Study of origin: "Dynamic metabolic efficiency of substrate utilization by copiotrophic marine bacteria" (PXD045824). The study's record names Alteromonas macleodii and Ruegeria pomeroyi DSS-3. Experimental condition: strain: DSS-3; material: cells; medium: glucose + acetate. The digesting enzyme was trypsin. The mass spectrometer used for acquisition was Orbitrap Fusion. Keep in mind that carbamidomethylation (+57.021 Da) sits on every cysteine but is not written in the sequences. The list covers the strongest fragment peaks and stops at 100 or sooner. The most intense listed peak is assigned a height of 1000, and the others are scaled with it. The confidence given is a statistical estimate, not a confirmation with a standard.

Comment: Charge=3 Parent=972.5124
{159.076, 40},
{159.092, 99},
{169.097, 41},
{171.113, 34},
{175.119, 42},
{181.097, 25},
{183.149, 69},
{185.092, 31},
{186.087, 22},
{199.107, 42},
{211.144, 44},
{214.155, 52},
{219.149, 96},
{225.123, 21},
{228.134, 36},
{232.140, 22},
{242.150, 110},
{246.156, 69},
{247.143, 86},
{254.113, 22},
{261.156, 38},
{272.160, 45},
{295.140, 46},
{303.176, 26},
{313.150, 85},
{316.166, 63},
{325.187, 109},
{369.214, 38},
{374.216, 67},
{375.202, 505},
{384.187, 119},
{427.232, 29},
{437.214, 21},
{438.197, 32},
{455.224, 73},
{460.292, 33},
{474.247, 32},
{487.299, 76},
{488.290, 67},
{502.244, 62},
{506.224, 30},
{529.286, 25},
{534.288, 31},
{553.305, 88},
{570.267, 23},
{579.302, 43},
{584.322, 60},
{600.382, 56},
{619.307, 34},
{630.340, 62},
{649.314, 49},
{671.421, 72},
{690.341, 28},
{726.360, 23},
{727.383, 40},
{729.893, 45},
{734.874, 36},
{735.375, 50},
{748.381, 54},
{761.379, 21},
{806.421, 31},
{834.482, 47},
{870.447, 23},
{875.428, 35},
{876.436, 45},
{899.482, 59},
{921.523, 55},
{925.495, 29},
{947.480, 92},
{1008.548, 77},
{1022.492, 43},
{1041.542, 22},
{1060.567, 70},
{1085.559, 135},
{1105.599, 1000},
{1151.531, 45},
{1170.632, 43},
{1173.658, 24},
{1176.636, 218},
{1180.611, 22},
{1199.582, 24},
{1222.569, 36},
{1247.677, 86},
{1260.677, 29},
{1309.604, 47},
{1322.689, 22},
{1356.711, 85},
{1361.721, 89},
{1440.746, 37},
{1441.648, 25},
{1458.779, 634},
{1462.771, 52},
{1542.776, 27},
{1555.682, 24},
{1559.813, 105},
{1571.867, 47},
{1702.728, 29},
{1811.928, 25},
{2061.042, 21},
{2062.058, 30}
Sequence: TGLPLNMKPAFWPTNAAPSSYAIIAAGR, 99%
Molecular formula: C134H207N35O36S
Monoisotopic mass: 2914.5164 Da
Bond coverage: 22 of 27
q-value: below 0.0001
Protein: 2-hydroxychromene-2-carboxylate isomerase (nahD, Q5LNP5)
Organism: Ruegeria pomeroyi
Assignments: 159.076 b2, 159.092 immonium W, 175.119 y1, 232.140 y2, 272.160 b3, 295.140 int. PTN-H2O, 303.176 y3, 313.150 int. PTN, 316.166 int. PAF, 325.187 int. PLN, 369.214 b4, 374.216 y4, 384.187 int. PTNA, 455.224 int. PTNAA, 487.299 y5, 502.244 int. PAFW, 506.224 int. PSSYA, 553.305 y11(2+), 584.322 int. PLNMK, 600.382 y6, 619.307 int. PSSYAI, 671.421 y7, 727.383 b7, 834.482 y8, 870.447 b16(2+), 921.523 y9, 1008.548 y10, 1105.599 y11, 1170.632 b11, 1176.636 y12, 1247.677 y13, 1322.689 y25(2+), 1356.711 b12, 1361.721 y14, 1462.771 y15, 1542.776 y16-NH3, 1559.813 y16, 2061.042 y20, 2062.058 y20+i